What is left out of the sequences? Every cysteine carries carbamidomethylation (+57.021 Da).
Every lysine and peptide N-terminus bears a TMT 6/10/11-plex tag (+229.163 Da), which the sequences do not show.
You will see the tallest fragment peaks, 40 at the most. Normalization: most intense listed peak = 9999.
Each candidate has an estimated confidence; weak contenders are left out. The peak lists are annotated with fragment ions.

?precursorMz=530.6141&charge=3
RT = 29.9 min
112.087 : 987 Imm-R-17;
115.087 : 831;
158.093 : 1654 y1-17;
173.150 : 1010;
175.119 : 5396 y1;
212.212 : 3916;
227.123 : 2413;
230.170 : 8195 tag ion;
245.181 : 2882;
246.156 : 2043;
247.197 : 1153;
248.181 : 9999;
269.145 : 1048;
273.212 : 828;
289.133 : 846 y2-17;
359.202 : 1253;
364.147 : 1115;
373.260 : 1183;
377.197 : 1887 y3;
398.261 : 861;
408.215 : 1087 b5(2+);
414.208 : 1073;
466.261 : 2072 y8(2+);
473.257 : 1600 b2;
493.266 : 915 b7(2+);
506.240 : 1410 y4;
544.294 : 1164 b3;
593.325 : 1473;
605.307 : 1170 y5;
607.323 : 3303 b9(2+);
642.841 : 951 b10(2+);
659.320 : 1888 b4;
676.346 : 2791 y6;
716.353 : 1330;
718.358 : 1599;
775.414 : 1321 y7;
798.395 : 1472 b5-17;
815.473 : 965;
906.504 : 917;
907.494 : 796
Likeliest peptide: NEADRVAVEAMR
Confidence: 0.99
Modifications: only the fixed ones
Elemental formula: C62[13C]4H113N20[15N]O22S
Calculated mass: 1588.8194 Da
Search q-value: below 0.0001
Source protein: D-fructose 1,6-bisphosphatase class 2/sedoheptulose 1,7-bisphosphatase (Synpcc7942_0505, Q31QY2)
Observed mass: 1588.820 Da
Order taken from the database: N1-E2

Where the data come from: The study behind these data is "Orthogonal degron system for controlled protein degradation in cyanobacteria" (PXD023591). The sample derives from Synechococcus elongatus PCC 7942 = FACHB-805. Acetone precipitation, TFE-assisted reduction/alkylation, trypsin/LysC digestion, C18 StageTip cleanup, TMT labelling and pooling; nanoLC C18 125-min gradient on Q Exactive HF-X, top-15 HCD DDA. Sample details: strain: PCC 7942; method: TMT labelling, nanoLC-MS/MS Q Exactive HF-X, HCD DDA; mixed conditions: uninduced, 2 h induced, 4 h induced degron system (3 replicates each). For digestion, trypsin was used.